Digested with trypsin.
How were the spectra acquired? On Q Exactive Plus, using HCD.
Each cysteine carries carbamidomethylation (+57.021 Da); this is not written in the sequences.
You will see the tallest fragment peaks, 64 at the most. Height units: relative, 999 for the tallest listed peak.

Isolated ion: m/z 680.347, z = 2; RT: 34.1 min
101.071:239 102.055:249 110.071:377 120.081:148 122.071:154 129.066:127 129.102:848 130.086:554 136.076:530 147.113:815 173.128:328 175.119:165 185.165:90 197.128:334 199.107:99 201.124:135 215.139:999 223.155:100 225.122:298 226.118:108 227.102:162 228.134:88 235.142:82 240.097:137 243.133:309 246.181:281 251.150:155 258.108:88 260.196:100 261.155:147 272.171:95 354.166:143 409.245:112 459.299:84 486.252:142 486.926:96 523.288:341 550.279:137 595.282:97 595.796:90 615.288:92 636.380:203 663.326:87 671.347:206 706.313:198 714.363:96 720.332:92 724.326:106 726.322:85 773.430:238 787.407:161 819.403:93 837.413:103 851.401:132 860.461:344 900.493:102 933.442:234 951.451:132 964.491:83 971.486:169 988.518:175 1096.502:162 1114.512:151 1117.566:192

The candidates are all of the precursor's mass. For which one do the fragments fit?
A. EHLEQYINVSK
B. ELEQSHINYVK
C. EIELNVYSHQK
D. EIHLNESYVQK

Answer: B (ELEQSHINYVK).

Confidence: 0.99
Interpreted peaks: {"101.071": "Q immonium", "102.055": "a1", "110.071": "H immonium", "129.102": "y1-H2O", "130.086": "y1-NH3", "136.076": "Y immonium", "147.113": "y1", "215.139": "a2", "223.155": "int HI-CO", "225.122": "b2-H2O", "228.134": "int IN", "240.097": "int EQ-H2O", "243.133": "b2", "246.181": "y2", "251.150": "int HI", "258.108": "int EQ", "354.166": "b3-H2O", "409.245": "y3", "486.252": "y8-NH3 2+", "523.288": "y4", "550.279": "y9-H2O 2+", "671.347": "prec-H2O 2+", "706.313": "b6-H2O", "724.326": "b6", "773.430": "y6", "819.403": "b7-H2O", "837.413": "b7", "860.461": "y7", "933.442": "b8-H2O", "951.451": "b8", "971.486": "y8-NH3", "988.518": "y8", "1096.502": "b9-H2O", "1114.512": "b9", "1117.566": "y9"}